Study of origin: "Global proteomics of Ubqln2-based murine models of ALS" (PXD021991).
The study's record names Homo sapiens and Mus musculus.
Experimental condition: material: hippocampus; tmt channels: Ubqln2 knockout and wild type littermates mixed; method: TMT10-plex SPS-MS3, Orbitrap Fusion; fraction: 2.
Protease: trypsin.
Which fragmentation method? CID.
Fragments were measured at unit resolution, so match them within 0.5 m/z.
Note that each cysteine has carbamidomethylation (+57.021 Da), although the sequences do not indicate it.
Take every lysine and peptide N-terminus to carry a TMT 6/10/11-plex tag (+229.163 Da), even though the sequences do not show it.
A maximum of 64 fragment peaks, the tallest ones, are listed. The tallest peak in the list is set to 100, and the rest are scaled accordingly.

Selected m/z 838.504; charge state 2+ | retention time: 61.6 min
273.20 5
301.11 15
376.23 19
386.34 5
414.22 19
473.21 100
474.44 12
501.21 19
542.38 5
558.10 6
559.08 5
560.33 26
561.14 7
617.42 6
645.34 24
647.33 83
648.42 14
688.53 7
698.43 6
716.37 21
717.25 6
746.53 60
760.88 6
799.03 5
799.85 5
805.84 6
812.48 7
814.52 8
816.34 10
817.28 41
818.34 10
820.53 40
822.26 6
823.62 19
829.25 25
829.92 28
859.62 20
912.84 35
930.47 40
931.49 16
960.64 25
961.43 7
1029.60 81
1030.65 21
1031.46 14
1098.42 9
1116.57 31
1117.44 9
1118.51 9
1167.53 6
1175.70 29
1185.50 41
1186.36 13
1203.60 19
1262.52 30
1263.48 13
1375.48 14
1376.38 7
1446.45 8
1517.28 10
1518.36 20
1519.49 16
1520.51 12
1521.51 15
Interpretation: ALSGSATLVSSPK
Estimated probability: 99%
Competing matches: none
PTMs: only the fixed ones; Formula: C68[13C]8H132N16[15N]2O23; Calculated monoisotopic mass: 1674.9922 Da; Cleavages seen: 11 of 12; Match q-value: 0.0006
Ions assigned: 273.20 [a1] | 301.11 [b1] | 376.23 [y1] | 386.34 [a2] | 414.22 [b2] | 473.21 [y2 or a3] | 501.21 [b3] | 542.38 [y3-H2O] | 560.33 [y3] | 561.14 [y3 iso1] | 617.42 [a5] | 645.34 [b5] | 647.33 [y4] | 648.42 [y4 iso1] | 688.53 [y12^2] | 698.43 [b6-H2O] | 716.37 [b6] | 717.25 [b6 iso1] | 746.53 [y5] | 817.28 [b7] | 818.34 [b7 iso1] | 859.62 [y6] | 930.47 [b8] | 931.49 [b8 iso1] | 960.64 [y7] | 1029.60 [b9] | 1030.65 [b9 iso1] | 1116.57 [b10] | 1117.44 [b10 iso1] | 1175.70 [y10] | 1203.60 [b11]